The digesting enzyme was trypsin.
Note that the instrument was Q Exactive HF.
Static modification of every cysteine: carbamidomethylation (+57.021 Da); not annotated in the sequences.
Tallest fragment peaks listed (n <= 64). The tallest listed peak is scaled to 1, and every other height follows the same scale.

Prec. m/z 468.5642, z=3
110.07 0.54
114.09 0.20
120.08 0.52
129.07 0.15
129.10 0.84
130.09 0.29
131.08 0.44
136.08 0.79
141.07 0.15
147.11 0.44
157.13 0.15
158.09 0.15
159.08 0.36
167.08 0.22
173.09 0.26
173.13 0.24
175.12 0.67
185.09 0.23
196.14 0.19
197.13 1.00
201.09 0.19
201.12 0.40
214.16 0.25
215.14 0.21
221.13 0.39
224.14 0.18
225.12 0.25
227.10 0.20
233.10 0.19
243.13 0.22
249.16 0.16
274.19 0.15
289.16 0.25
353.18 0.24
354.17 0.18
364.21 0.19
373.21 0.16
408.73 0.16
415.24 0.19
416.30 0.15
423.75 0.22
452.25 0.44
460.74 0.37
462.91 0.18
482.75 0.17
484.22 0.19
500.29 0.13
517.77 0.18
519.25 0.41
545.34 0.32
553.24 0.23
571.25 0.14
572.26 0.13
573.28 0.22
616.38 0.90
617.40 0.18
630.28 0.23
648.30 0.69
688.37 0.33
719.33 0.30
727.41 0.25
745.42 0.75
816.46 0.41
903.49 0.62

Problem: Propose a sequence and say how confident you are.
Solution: {"[Gln->pyro-Glu]-QLEM[Oxidation]SAEAERLK": 0.99}

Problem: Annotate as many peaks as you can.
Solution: 129.10 (y1-H2O); 130.09 (y1-NH3); 147.11 (y1); 197.13 (a2); 225.12 (b2); 354.17 (b3); 364.21 (y6-H2O^2+); 373.21 (y6^2+); 408.73 (y7^2+); 416.30 (y3); 452.25 (y8^2+); 545.34 (y4); 616.38 (y5); 727.41 (y6-H2O); 745.42 (y6); 816.46 (y7); 903.49 (y8)